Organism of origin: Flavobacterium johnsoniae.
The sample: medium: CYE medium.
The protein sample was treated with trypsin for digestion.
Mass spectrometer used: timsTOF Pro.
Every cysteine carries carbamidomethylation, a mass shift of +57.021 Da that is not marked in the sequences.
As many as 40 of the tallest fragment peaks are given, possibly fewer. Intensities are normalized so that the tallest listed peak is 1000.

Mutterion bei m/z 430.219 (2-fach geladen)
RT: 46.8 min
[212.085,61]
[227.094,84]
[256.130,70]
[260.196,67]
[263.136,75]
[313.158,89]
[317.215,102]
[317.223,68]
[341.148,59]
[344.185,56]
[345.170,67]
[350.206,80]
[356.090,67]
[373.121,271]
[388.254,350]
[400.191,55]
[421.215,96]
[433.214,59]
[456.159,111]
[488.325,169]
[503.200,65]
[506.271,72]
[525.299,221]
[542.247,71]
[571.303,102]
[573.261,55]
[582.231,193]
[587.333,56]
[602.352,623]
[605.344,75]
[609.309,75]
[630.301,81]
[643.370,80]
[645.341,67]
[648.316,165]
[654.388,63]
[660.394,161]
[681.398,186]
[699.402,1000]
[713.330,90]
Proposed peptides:
* CPDVAGLK - confident, 99%
Mods: only the fixed ones
Theoretical neutral mass: 858.4269 Da
Share of listed intensity explained: 55%
Backbone bonds with an ion: 7 of 7
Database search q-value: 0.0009
Specificity: one end was not made by the enzyme
Peak identities: 260.196 y2 | 317.215 y3 | 350.206 y7++ | 373.121 b3 | 388.254 y4 | 421.215 prec-H2O++ | 582.231 b6-H2O | 602.352 y6 | 681.398 y7-H2O | 699.402 y7 | 713.330 b7